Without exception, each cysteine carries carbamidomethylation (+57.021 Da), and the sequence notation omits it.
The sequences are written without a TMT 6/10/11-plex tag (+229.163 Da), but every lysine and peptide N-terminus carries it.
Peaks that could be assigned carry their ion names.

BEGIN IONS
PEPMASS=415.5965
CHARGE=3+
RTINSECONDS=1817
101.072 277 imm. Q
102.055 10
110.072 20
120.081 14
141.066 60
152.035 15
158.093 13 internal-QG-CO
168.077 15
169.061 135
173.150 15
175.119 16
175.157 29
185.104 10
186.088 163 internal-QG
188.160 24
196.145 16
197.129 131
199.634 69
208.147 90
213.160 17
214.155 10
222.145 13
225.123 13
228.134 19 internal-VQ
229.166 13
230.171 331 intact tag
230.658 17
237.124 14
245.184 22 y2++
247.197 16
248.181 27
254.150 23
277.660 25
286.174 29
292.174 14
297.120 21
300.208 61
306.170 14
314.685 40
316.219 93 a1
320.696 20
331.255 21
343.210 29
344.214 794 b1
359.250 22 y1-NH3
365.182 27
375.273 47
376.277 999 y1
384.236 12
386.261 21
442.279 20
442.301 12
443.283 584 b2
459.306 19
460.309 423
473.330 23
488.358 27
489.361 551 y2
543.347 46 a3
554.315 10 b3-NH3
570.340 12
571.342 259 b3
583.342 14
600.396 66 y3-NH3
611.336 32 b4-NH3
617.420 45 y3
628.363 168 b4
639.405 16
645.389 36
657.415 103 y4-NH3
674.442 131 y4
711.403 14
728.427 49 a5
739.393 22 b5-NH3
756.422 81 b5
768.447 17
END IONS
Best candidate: NVQGQLK
Probability correct: 0.99
Modifications: only the fixed ones | Elemental formula: C49[13C]8H99N13[15N]2O15 | Share of listed intensity explained: 73% | Bond coverage: 6 of 6 | Precursor neutral mass: 1243.768 Da

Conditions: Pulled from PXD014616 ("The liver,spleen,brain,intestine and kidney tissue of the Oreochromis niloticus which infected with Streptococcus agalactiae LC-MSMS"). This sample is of Oreochromis niloticus niloticus origin. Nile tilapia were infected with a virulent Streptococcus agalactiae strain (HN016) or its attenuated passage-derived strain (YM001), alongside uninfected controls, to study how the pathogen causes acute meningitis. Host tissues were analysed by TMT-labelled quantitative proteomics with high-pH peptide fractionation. The sample was digested using trypsin. Mass spectrometer Q Exactive, fragmentation HCD.